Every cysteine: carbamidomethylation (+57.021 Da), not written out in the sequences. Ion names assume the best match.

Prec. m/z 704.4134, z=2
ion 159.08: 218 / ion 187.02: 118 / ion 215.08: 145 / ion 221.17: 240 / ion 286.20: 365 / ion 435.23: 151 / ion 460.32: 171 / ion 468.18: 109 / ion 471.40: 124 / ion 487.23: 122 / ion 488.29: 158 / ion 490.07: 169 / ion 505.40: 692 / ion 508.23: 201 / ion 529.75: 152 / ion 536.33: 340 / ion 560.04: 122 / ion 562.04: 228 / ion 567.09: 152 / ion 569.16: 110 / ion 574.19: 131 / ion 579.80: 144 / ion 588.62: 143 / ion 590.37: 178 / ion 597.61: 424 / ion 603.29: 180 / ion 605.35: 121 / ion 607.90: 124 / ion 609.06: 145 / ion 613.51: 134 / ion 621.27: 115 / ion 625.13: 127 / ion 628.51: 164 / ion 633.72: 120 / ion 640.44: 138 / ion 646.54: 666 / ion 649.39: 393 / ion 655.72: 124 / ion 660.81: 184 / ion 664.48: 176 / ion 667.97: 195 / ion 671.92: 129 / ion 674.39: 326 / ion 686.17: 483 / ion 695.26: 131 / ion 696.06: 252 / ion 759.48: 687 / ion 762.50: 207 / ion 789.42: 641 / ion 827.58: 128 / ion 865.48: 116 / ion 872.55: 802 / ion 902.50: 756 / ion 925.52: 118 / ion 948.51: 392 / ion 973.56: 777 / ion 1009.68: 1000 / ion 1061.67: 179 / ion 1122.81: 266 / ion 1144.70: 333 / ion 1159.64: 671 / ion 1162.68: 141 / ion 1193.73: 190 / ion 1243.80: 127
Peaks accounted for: 215.08 [b2] | 286.20 [b3] | 460.32 [y4] | 505.40 [y9++] | 536.33 [b5] | 562.04 [y10++] | 597.61 [y11++] | 646.54 [y6] | 649.39 [b6] | 759.48 [y7] | 762.50 [b7] | 872.55 [y8] | 948.51 [b9] | 1009.68 [y9] | 1061.67 [b10] | 1122.81 [y10] | 1144.70 [b11-H2O] | 1162.68 [b11] | 1193.73 [y11] | 1243.80 [b12-H2O]
Interpretation: DVALHLLGELTVK [near certain, 99%]
Calculated monoisotopic mass: 1406.8133 Da
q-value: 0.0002
Neutral mass: 1406.812 Da

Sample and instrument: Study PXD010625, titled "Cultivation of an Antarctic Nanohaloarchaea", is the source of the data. The sample: run type: fraction series; organism: Candidatus Nanohaloarchaeum antarcticus with Halorubrum lacusprofundi (enrichment co-culture); material: cells (whole cell protein extract); extract: SDS-PAGE gel slice, in-gel trypsin digest; fraction: gel slice 95-175 kDa. Digestion protease: trypsin. Note that the instrument was Orbitrap Fusion Lumos. The fragment scans are low resolution (about ±0.5 m/z).